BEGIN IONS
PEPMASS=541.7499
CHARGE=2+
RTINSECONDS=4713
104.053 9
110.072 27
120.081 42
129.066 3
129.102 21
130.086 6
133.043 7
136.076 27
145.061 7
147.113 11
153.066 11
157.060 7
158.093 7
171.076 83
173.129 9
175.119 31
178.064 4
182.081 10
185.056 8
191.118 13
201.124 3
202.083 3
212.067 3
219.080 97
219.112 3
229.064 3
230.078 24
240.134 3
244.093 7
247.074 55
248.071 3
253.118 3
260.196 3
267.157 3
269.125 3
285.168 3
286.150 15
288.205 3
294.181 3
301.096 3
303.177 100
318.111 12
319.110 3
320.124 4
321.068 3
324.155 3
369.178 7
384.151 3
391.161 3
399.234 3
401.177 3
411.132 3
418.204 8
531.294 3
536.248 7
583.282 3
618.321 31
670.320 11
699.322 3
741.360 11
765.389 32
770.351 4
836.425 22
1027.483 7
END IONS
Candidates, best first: {"DMAFSIDQR": 0.99}
Mods: none; Molecular formula: C45H71N13O16S; Monoisotopic mass: 1081.4862 Da; Error: -0.9 ppm; From protein: Plexin-A2 (PLXNA2, O75051); Position in protein: 485-493; Observed mass: 1081.485 Da; Stretches of unproven order: D1-M2, S5-I6
Fragment ions:
175.119: y1
303.177: y2
418.204: y3
618.321: y5
765.389: y6
836.425: y7
247.074: b2
318.111: b3
158.093: y1-NH3
285.168: y2-H2O
286.150: y2-NH3
401.177: y3-NH3
229.064: b2-H2O
219.080: a2
173.129: internal SI-CO
191.118: internal AF-CO
201.124: internal SI
219.112: internal AF
244.093: internal DQ
104.053: Imm-M
120.081: Imm-F

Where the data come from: Sample species: Homo sapiens. Experimental condition: strain: HUVEC (primary human umbilical vein endothelial cells); material: endothelial cells; treatment: interleukin 1-beta; extract: cytoplasmic fraction; method: Q Exactive, data-dependent acquisition, label-free. Enzyme: trypsin. Fragment ions were generated by HCD.